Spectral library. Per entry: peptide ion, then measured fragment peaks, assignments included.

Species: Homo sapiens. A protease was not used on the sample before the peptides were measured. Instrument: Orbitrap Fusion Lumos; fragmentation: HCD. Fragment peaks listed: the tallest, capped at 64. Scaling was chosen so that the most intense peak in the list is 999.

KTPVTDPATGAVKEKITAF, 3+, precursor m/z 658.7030
```
(110.0715,80)
(120.0809,135) imm(F)
(127.0867,95)
(129.1023,999)
(136.0757,70)
(143.0815,59)
(145.0973,63)
(155.0818,114)
(166.0862,79) y1
(169.1336,199)
(171.0764,137)
(173.0921,83)
(185.1286,59)
(187.0713,55)
(197.1286,165)
(212.1029,56)
(212.1394,101) b2-18
(226.1189,94)
(228.1343,81) internal GAV
(230.1498,236) b2
(237.1237,63) y2
(298.1765,68) internal TPV
(299.1719,76)
(313.1505,57)
(367.1979,70)
(370.2046,72) b7(2+)
(371.1923,53)
(413.2029,285) internal PVTD
(480.2831,57)
(514.2532,54)
(553.2990,54)
(576.3203,51)
(582.3220,314) y17(3+)
(616.0048,52) y18(3+)
(624.3376,77) b6-18
(630.4099,119)
(641.3039,65)
(642.3449,140) b6
(644.8446,74)
(645.3498,85)
(652.7004,79) precursor-18(3+)
(653.3652,101)
(666.8810,252) y13(2+)
(682.3447,55)
(704.3975,91)
(724.8946,73)
(754.9277,89)
(755.4245,116)
(774.9183,247) y15(2+)
(775.4192,288) y15(2+) iso1
(781.4318,60)
(790.4400,141)
(824.4474,64) y16(2+)
(824.9556,119) y16(2+) iso1
(836.4884,146) y7
(863.9732,71) y17-18(2+)
(872.9791,701) y17(2+)
(873.4799,864) y17(2+) iso1
(898.5392,86)
(919.5316,124)
(923.5060,93) y18(2+)
(1063.6132,59) y10
(1332.7506,250) y13
(1549.8348,54)
```
Match confidence: firm

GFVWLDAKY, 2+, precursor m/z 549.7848
```
(110.0713,132)
(120.0808,918) imm(F)
(127.0864,105)
(129.1022,746)
(132.1019,263)
(133.0860,106)
(136.0757,489) imm(Y)
(143.1177,108)
(159.0917,330) imm(W)
(165.0546,232)
(166.0864,91)
(171.1126,88)
(173.1284,93)
(177.1022,999) a2
(178.2188,178)
(182.0812,333) y1
(191.1176,89)
(200.1394,227) internal AK
(205.0971,623) b2
(213.1124,127)
(213.1595,125)
(219.1126,116)
(229.1541,82)
(233.1647,113)
(258.1600,147)
(261.1594,101)
(272.1750,97)
(286.1548,236) b3-18
(292.0025,93)
(293.0072,108)
(304.1649,253) b3
(310.1759,278) y2
(315.1665,142) internal DAK
(319.1404,92)
(323.1068,105)
(336.2570,102)
(373.2373,140)
(381.2128,268) y3
(389.6924,115) y6-17(2+)
(398.1723,83)
(403.9822,525)
(404.9856,932)
(409.2581,252)
(415.1972,197) internal WLD
(422.9977,139)
(428.2494,101) internal LDAK
(458.0280,92)
(459.0329,503)
(477.0447,147)
(478.2027,128)
(486.2327,222) internal WLDA
(496.2406,286) y4
(531.0947,129)
(609.3238,580) y5
(614.3295,117)
(667.3663,149)
(759.4760,99)
(770.4369,181)
(781.3974,206)
(795.4034,995) y6
(839.4424,122)
(853.3370,168)
(880.4662,99)
(894.4730,347) y7
```
Match confidence: firm

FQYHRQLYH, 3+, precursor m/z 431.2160
```
(110.0713,307) imm(H)
(120.0808,999) imm(F)
(129.1023,286)
(136.0757,316) imm(Y)
(141.0659,105)
(147.1129,37)
(156.0768,650) y1
(159.0765,166)
(165.1023,189)
(166.0865,32)
(171.0765,44)
(185.1650,43)
(187.0712,132)
(208.9532,51)
(242.0814,46)
(259.1078,42) b2-17
(276.1340,67) b2
(301.1301,44) y2-18
(319.1396,91) y2
(335.6933,34)
(343.0149,52)
(358.6959,47) y5(2+)
(360.0290,37)
(361.0258,252)
(376.1896,36)
(376.5199,44)
(383.1846,51)
(389.2509,66)
(393.5353,39)
(394.2106,78)
(404.7193,39)
(405.2247,49)
(419.5363,87)
(427.2245,140) y6(2+)
(473.2564,35)
(488.3194,152)
(500.2474,34) y7-17(2+)
(508.7564,205) y7(2+)
(515.7921,76)
(524.7628,45)
(540.2949,35)
(555.7651,32)
(563.7802,56)
(564.2730,119) y8-17(2+)
(565.3287,75)
(572.7894,43) y8(2+)
(581.3045,45)
(589.3674,123)
(594.3012,70)
(640.3783,48)
(649.3530,67)
(670.3804,66)
(676.3993,489)
(698.3745,112)
(716.3846,80) y5
(809.4060,46)
(826.4349,40)
(833.4406,101)
(853.4427,57) y6
(861.4366,189)
(944.4728,63)
(961.4952,57)
(972.4703,92)
(989.4926,89)
```
Match confidence: firm